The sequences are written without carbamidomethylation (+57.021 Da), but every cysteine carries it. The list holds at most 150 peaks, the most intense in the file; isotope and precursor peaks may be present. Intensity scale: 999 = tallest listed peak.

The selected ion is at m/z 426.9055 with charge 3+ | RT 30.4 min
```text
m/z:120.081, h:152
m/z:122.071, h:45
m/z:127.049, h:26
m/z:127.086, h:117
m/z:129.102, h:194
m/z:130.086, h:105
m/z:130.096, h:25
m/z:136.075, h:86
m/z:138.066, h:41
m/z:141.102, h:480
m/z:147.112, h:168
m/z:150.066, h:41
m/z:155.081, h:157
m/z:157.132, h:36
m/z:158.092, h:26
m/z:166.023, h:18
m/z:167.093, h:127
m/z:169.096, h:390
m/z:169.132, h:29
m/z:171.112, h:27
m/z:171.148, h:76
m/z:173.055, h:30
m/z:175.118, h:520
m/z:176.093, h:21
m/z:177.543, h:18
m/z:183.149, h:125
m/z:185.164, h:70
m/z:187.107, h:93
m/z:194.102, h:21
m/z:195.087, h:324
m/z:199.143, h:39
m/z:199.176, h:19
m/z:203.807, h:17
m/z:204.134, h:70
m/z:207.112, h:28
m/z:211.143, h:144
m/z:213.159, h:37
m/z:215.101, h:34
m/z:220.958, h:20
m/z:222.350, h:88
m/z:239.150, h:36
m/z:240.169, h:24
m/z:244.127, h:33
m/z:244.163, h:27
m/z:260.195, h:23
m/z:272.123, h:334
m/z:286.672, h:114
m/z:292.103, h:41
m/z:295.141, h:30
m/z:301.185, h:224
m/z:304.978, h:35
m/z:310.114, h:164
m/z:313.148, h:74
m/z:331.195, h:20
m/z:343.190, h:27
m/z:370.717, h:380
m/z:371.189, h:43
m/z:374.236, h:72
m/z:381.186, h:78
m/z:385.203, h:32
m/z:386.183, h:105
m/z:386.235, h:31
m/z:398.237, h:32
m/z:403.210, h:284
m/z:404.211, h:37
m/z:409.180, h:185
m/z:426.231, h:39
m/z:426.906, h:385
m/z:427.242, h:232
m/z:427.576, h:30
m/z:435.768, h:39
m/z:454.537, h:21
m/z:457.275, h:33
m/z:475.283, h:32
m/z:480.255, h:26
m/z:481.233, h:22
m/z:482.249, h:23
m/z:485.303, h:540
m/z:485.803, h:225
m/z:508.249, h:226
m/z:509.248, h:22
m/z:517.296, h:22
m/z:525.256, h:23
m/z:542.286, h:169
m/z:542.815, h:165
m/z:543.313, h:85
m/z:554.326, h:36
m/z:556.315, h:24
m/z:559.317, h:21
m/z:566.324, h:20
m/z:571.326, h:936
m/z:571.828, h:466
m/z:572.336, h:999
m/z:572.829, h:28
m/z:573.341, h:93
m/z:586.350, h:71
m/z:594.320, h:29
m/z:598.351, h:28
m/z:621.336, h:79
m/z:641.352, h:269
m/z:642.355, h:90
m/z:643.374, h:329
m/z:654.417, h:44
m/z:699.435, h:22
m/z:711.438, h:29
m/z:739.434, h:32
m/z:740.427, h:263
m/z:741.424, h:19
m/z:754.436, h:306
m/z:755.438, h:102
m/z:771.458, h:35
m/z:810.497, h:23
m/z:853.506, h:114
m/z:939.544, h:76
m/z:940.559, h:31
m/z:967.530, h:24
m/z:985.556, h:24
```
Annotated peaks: 175.118 -> y1 +R, 403.210 -> y3 +PM, 559.317 -> y4 +R, 771.458 -> y6 +LV, 386.235 -> y6++, 435.768 -> y7++ +V, 485.303 -> y8++ +V, 542.815 -> y9++ +D, 571.326 -> y10++ +G, 195.087 -> b2 +HG, 310.114 -> b3 +D, 409.180 -> b4 +V, 508.249 -> b5 +V, 621.336 -> b6 +L, 158.092 -> y1-NH3, 385.203 -> y3-H2O, 386.183 -> y3-NH3, 542.286 -> y4-NH3, 641.352 -> y5-NH3, 754.436 -> y6-NH3, 853.506 -> y7-NH3, 292.103 -> b3-H2O, 167.093 -> a2, 381.186 -> a4, 480.255 -> a5, 426.906 -> p+++, 171.148 -> int VV-CO, 173.055 -> int GD, 185.164 -> int VL-CO, 187.107 -> int DV-CO, 199.143 -> int VV, 213.159 -> int VL, 215.101 -> int DV, 272.123 -> int GDV, 371.189 -> int GDVV, 404.211 -> y3 isotope, 427.242 -> p+++ isotope, 427.576 -> p+++ 2nd isotope, 485.803 -> y8++ isotope, 509.248 -> b5 isotope, 543.313 -> y9++ isotope, 571.828 -> y10++ isotope, 642.355 -> y5-NH3 isotope, 755.438 -> y6-NH3 isotope
Interpretation: HGDVVLVRPMR
Confidence: 0.99
Modifications: none; Molecular formula: C55H95N19O14S; Calculated monoisotopic mass: 1277.7027 Da; Share of listed intensity explained: 53%; Cleavages seen: 9 of 10; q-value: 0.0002; Organism: Mus musculus; Neutral mass: 1277.695 Da; Residues the ladder does not order: P9-M10

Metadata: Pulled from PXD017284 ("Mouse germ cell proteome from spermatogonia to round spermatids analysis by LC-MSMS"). The specimen is from Mus musculus. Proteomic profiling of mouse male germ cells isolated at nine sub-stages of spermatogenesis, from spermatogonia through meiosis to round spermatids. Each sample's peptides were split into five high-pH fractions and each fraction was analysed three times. Sample conditions: material: male germ cells; fraction: fraction 4. Digested with trypsin. Instrument: Q Exactive HF; fragmentation: HCD.